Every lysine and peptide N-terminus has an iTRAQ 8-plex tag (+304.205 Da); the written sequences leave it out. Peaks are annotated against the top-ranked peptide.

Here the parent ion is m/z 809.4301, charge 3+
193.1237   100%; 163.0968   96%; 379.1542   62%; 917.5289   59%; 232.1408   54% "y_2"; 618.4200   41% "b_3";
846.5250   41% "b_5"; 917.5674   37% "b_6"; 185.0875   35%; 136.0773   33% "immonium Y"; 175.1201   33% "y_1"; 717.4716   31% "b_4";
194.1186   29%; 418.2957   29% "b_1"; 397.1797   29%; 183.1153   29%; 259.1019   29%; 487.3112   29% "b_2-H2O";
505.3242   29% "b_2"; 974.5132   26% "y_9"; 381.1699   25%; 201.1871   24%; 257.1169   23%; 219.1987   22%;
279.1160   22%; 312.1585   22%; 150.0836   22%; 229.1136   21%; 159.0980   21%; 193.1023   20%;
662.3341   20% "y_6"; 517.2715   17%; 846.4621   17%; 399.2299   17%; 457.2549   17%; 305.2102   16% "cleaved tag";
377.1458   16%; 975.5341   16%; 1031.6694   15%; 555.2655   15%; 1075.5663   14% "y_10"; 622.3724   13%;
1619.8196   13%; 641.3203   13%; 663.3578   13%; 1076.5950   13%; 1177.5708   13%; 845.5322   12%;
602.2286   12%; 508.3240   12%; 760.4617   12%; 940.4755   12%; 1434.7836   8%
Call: ISLVEALTGYTAQLTTLDGR
Probability: 99%
Next best: -
Monoisotopic mass: 2425.3371 Da
Share of listed intensity explained: 31%
Taxon: Arachis hypogaea
Observed mass: 2425.268 Da

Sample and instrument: Sample from Arachis hypogaea. The sample: run type: fraction series; material: shell; extract: high-pH reversed-phase peptide fraction; itraq channels: mixed treatment conditions. Digestion protease: trypsin. MS instrument: TripleTOF 5600.